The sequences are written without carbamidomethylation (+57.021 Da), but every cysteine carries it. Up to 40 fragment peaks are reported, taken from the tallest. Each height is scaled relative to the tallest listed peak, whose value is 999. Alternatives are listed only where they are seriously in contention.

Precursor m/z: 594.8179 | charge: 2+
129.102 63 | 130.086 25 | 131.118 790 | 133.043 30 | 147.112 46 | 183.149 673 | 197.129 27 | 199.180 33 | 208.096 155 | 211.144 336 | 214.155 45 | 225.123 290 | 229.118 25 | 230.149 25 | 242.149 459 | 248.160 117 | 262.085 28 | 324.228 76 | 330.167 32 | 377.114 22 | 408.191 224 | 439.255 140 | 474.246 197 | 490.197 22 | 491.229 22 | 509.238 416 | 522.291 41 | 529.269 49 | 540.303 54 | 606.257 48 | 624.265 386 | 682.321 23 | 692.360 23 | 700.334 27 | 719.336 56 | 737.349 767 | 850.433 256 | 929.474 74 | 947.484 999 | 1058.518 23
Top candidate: LQPIIDTCTK
Estimated probability: 99%
Chemical formula: C51H89N13O17S
Monoisotopic mass: 1187.6220 Da
Bonds covered: 8 of 9
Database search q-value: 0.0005
Precursor neutral mass: 1187.621 Da
Specificity: one end was not made by the enzyme
Order taken from the database: L1-Q2
Peak assignments:
y8: 947.484
y6: 737.349
internal PI-CO: 183.149
b2: 242.149
y4: 509.238
y5: 624.265
internal PI: 211.144
b2-NH3: 225.123
y7: 850.433
y3: 408.191
y8++: 474.246
internal PIID: 439.255
y2: 248.160
internal PII: 324.228
y8-H2O: 929.474
y1-H2O: 129.102
y6-H2O: 719.336
internal PIIDT: 540.303
y9-H2O++: 529.269
y5-H2O: 606.257
y1: 147.112
a2: 214.155
internal IDT: 330.167
Imm-C(cam): 133.043
internal TC: 262.085
internal PIIDTC: 700.334
y1-NH3: 130.086
internal ID: 229.118
y2-H2O: 230.149
y9-NH3: 1058.518
internal IDTC: 490.197
internal DTC: 377.114
y4-H2O: 491.229

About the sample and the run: Organisms in this study: Homo sapiens and Mus musculus. Proteins were cut into peptides with trypsin. Instrument = Orbitrap Exploris 480.